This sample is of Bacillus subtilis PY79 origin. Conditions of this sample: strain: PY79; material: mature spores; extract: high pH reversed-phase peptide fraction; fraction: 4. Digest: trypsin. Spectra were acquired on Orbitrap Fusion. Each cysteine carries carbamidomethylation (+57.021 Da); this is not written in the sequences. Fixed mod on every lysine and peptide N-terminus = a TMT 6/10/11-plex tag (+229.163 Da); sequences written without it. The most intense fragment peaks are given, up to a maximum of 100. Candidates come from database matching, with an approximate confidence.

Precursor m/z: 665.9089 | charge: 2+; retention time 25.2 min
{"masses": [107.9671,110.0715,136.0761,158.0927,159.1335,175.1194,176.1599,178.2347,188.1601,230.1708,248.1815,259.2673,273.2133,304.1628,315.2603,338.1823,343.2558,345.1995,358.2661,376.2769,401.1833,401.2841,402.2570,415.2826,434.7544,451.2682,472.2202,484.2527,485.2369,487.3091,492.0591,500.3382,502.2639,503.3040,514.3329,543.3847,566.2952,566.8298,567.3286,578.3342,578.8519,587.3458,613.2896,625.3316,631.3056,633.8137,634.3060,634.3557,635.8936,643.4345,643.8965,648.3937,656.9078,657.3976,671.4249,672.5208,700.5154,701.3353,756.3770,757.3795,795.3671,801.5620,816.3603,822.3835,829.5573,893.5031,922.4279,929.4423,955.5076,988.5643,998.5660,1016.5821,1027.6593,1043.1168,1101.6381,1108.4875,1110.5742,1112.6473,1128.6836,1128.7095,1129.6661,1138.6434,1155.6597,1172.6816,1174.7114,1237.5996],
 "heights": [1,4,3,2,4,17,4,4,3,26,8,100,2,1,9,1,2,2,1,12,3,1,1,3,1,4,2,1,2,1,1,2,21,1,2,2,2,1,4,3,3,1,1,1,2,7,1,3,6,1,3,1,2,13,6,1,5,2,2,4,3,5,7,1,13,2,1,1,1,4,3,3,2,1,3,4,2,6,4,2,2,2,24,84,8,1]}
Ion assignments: y_1-NH3 at 158.0927 | y_1 at 175.1194 | cleaved tag at 230.1708 | y_2 at 304.1628 | a_1 at 315.2603 | b_1 at 343.2558 | y_4-H2O at 484.2527 | y_4-NH3 at 485.2369 | y_4 at 502.2639 | b_5^2+ at 514.3329 | b_6^2+ at 578.8519 | y_5 at 631.3056 | prec-H2O^2+ at 656.9078 | prec-NH3^2+ at 657.3976 | a_2 at 672.5208 | b_2 at 700.5154 | a_3 at 801.5620 | b_3 at 829.5573 | y_6 at 988.5643 | b_5 at 1027.6593
Best match: IKEPTER
Match confidence: 0.98
Mods: only the fixed ones
Chemical formula: C53[13C]8H105N13[15N]2O17
Calculated mass: 1329.8022 Da
Precursor mass error: +0.8 ppm
Explained intensity: 26%
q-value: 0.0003
Protein: Serine/threonine-protein kinase PrkC (prkC, O34507)
Protein positions: 608-614
Species: Bacillus subtilis